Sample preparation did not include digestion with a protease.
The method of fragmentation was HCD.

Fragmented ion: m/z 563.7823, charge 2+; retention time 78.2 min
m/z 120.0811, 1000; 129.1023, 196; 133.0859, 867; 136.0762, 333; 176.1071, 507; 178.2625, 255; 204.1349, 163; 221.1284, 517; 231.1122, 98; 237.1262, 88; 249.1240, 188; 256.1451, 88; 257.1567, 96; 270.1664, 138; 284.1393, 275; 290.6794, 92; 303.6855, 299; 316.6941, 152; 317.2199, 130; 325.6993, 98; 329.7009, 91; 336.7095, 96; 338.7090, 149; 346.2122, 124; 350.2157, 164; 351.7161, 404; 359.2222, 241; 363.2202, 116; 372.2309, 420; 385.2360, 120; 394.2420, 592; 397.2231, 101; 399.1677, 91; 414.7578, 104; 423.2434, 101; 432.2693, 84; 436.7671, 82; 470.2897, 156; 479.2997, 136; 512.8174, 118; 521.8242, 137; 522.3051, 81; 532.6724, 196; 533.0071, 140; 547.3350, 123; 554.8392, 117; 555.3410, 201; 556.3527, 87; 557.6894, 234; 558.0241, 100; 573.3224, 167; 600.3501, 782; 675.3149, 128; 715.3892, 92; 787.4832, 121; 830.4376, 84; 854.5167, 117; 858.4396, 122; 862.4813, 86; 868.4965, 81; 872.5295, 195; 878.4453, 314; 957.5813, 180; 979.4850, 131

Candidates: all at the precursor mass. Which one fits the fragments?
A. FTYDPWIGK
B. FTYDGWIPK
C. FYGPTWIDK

Choice A, FTYDPWIGK. The b and y ions that match come to 7 for A, 5 for B and 1 for C.

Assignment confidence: 99%
Peaks accounted for:
ion	m/z
F immonium	120.0811
y1-H2O	129.1023
Y immonium	136.0762
y2	204.1349
a2	221.1284
b2-H2O	231.1122
b2	249.1240
y3	317.2199
internal-PWI	397.2231
internal-DPW	399.1677
y5	600.3501
y6	715.3892
y7	878.4453
y8	979.4850